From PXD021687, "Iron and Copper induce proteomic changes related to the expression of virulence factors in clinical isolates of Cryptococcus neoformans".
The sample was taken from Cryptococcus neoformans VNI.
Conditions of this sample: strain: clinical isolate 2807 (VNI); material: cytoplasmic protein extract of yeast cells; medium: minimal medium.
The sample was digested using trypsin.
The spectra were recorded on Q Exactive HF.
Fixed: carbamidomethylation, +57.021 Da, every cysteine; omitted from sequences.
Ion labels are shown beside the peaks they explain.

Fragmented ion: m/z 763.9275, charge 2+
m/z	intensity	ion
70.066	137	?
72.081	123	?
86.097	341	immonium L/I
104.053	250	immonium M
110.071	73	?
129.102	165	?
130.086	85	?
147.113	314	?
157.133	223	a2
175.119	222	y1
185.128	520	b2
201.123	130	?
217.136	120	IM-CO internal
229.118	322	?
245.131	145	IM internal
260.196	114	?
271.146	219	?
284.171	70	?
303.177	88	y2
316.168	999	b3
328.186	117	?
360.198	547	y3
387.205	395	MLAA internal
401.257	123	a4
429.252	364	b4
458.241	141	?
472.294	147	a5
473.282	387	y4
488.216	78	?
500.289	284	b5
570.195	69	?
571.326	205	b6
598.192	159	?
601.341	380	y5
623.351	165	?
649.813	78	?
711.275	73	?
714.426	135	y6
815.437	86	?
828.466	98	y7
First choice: AIMLAAQNIQLGQR
Reliability: 0.99
Molecular formula: C65H115N21O19S
Precursor mass error: +0.4 ppm
Explained intensity: 69%
Cleavages seen: 12 of 13
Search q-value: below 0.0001
Protein match: acetyl-CoA C-acetyltransferase (CNAG_02918, J9VME3)
Neutral mass: 1525.840 Da